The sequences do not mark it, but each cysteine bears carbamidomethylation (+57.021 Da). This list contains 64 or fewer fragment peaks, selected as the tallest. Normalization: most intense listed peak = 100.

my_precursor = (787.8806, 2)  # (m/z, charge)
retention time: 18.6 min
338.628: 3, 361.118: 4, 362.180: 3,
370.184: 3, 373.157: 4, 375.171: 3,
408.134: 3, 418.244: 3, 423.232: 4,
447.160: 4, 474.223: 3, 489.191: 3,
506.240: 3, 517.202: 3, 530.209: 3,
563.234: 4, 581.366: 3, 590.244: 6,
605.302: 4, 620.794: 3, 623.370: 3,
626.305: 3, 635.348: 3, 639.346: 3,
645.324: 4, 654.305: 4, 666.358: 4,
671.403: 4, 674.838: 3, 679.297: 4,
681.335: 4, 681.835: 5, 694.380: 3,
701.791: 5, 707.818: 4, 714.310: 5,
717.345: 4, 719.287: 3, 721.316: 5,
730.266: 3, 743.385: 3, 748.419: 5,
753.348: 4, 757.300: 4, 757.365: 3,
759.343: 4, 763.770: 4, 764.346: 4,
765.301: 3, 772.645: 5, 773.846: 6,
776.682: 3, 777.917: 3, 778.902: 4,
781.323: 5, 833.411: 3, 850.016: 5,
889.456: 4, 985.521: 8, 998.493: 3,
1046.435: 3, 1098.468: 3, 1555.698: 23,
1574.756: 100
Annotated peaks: y3 = 423.232 | y6 = 694.380 | y9 = 985.521 | y12 2+ = 674.838 | b4 = 489.191 | b5 = 590.244 | precursor = 1574.756
Putative peptide: PEFDTPGHALSFTR (prob. 45%)

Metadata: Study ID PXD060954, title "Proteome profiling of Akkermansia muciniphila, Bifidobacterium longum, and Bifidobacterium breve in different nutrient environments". Species sampled: Akkermansia muciniphila ATCC BAA-835. The sample: strain: ATCC BAA-835; treatment: monoculture; medium: BHI base medium; material: cell pellet; time: 24 h. The proteins had been digested by trypsin. These spectra were measured on timsTOF Pro.